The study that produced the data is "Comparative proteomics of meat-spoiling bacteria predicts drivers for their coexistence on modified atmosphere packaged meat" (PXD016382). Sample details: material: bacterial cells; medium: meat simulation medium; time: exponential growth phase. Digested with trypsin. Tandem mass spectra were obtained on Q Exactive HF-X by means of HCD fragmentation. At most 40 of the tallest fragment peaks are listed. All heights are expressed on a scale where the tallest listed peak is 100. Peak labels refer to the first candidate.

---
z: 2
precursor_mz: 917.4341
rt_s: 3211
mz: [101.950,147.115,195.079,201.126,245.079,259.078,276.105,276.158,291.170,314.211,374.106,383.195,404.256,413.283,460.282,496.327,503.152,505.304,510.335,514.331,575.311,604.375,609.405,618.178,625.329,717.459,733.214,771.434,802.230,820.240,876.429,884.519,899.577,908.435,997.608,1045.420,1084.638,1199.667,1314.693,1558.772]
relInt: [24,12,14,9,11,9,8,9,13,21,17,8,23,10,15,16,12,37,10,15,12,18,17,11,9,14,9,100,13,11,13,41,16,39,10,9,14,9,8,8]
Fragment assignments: y1 +K 147.12, y2 +E 276.16, y4 +AL 460.28, y5 +D 575.31, y7 +PV 771.43, y8 +L 884.52, y9 +I 997.61, y10 +S 1084.64, y11 +D 1199.67, y12 +D 1314.69, y14 +DE 1558.77, b2 +QM[Oxidation] 276.11, b2-NH3 259.08, b3-NH3 374.11, b4-NH3 503.15, b5-NH3 618.18, b6-NH3 733.21, b7-NH3 820.24, b9-H2O 1045.42, p-H2O^2 908.44, internal-SI 201.13, internal-DE 245.08, internal-SIL 314.21, internal-PVDA 383.20, internal-PVDALE 625.33
Peptide: QM[Oxidation]DEDDSILPVDALEK (confidence 99%)
Calculated mass: 1832.8350 Da
Matched intensity: 62%
Cleavages seen: 11 of 15
Observed mass: 1832.854 Da
Order not shown by the fragments: Q1-M2, D3-E4, P10-V11, A13-L14